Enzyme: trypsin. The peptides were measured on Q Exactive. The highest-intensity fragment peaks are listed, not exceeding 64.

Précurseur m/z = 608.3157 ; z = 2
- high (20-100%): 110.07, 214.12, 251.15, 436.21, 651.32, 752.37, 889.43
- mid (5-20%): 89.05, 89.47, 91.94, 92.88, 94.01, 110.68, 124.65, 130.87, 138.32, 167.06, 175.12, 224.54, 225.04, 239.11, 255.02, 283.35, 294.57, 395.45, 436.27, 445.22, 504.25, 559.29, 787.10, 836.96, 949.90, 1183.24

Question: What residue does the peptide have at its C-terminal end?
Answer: That is arginine (R).

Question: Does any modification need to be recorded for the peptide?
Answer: Negative.

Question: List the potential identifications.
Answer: VNIHTFNQSR
Posterior probability: 0.99
Alternative assignments: none in contention

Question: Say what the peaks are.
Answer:
- y6, 752.37
- imm H, 110.07
- b2, 214.12
- y5, 651.32
- y7, 889.43
- y7-H2O²⁺, 436.21
- internal-IH, 251.15
- y7²⁺, 445.22
- y4, 504.25
- y1, 175.12
- internal-HT, 239.11